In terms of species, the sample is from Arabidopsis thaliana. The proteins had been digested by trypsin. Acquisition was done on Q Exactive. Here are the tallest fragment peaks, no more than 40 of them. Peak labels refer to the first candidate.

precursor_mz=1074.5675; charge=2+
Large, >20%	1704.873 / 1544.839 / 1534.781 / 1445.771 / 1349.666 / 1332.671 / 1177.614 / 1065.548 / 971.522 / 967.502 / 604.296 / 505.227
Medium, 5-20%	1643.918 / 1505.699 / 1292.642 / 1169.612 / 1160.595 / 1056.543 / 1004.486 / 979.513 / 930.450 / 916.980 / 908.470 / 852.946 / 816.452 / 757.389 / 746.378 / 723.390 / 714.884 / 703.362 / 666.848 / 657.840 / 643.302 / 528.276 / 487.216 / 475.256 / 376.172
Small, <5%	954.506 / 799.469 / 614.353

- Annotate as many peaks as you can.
  y4 = 505.227, y5 = 604.296, y6 = 703.362, y7 = 816.452, y8 = 979.513, y10 = 1177.614, y11 = 1292.642, y12 = 1349.666, y13 = 1534.781, y15 = 1704.873, y15(2+) = 852.946, y16(2+) = 916.980, y17(2+) = 967.502, b6 = 614.353, b7 = 799.469, b9 = 971.522, b11 = 1169.612, b12 = 1332.671, b12(2+) = 666.848, b13 = 1445.771, b13(2+) = 723.390, b14 = 1544.839, b15 = 1643.918, y4-H2O = 487.216, y10-NH3 = 1160.595, y16-NH3(2+) = 908.470, b12-H2O(2+) = 657.840, internal PTYL = 475.256

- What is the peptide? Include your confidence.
  TLTQGLK[Carbamidomethyl]GDPTYLVVENDK
P(correct): 90%

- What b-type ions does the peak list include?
  b6, b7, b9, b11, b12, b13, b14 and b15.

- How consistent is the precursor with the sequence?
  Using the theoretical m/z of 1074.5628, one obtains an error of +4.4 ppm.

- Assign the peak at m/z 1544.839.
  The signal at m/z 1544.839 is annotated b14: the first 14 residues (TLTQGLKGDPTYLV), charge 1+.